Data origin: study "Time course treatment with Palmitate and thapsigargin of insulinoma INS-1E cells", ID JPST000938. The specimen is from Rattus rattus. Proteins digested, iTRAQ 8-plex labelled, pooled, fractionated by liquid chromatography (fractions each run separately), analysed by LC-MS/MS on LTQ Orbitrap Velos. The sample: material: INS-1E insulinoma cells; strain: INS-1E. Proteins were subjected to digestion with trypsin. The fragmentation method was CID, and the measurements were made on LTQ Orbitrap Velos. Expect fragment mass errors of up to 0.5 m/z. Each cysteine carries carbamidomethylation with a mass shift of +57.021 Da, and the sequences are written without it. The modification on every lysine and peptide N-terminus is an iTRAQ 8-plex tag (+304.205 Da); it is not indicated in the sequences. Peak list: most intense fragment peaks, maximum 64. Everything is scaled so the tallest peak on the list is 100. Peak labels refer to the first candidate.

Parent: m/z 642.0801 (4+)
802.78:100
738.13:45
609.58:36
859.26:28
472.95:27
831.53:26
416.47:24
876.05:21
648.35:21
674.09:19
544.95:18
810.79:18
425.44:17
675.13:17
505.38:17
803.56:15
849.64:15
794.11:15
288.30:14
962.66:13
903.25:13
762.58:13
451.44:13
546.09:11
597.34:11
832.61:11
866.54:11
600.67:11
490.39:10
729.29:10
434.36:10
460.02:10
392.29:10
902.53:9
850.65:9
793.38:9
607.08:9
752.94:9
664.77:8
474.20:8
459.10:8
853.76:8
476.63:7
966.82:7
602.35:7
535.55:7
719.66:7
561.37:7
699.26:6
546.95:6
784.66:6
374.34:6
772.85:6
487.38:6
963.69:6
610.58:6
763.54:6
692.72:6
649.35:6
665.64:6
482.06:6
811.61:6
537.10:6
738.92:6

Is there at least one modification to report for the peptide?
The answer is no.

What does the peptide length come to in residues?
Residues: 20.

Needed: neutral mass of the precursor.
2564.291 Da, found by subtracting 1.00728 from the m/z and multiplying the difference by 4.

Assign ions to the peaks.
y2+: 288.30
y5+: 561.37
y6+: 648.35
y8++: 460.02
y10++: 544.95
y11++: 609.58
y12++: 674.09
y13++: 738.13
y14++: 802.78
y15++: 859.26
y16++: 902.53
b1+: 392.29
b2+: 505.38
b4+: 762.58
b5+: 849.64
b6+: 962.66
b2-H2O+: 487.38
b5-H2O+: 831.53
y6+ iso1: 649.35
b4+ iso1: 763.54
b5-H2O+ iso1: 832.61
b5+ iso1: 850.65
b6+ iso1: 963.69

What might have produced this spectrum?
SIEQSIEQEEGLNRSSADLR (confident, 99%)